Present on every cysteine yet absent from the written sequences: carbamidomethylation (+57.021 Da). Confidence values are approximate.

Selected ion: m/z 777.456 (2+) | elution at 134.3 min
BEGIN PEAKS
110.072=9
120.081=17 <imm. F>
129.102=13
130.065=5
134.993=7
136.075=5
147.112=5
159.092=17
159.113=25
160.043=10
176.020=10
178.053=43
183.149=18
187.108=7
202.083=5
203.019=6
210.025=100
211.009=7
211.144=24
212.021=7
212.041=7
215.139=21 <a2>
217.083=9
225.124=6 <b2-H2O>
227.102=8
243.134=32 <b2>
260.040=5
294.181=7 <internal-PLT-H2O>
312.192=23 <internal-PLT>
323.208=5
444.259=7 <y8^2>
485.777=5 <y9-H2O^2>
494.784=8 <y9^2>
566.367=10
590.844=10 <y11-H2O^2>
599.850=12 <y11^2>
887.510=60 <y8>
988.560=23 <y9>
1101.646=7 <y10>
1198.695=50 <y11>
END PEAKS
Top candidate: ELLPLTPVQLAGFR (strong)
Calculated monoisotopic mass: 1552.8977 Da
Matched intensity: 44%
Cleavages seen: 5 of 13
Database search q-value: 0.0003
Protein: Mediator of RNA polymerase II transcription subunit 19 (MED19, Q9VVL6)
Taxon: Drosophila melanogaster
Neutral mass: 1552.897 Da

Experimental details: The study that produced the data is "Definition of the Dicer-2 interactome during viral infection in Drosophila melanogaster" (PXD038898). Sample origin: Drosophila melanogaster. Sample details: material: whole adult flies; extract: anti-GFP immunoprecipitate. Proteolysis: trypsin. Acquisition was done on Q Exactive.